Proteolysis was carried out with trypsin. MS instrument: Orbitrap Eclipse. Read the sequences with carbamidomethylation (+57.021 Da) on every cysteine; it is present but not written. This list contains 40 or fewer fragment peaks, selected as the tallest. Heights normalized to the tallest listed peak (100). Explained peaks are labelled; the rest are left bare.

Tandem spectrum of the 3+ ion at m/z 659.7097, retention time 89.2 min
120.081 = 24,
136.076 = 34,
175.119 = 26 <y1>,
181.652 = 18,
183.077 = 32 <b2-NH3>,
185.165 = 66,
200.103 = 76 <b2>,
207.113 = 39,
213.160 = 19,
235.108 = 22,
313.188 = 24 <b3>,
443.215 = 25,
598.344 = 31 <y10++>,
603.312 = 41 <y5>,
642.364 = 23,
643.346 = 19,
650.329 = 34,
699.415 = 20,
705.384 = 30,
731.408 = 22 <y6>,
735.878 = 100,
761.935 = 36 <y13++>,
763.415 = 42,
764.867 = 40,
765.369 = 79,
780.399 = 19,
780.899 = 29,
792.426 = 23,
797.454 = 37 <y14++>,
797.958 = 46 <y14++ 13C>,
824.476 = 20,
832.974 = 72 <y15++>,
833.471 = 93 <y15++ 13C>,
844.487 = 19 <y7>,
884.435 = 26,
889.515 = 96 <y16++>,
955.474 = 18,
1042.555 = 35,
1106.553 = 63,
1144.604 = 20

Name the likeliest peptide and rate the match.
AQLAALVDHTLLKPETTR, high

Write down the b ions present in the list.
b2 and b3.

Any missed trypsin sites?
None.

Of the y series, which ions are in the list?
y1, y5, y6, y7, y10, y13, y14, y15 and y16.

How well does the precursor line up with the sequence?
Expected m/z 659.7091; deviation +0.9 ppm.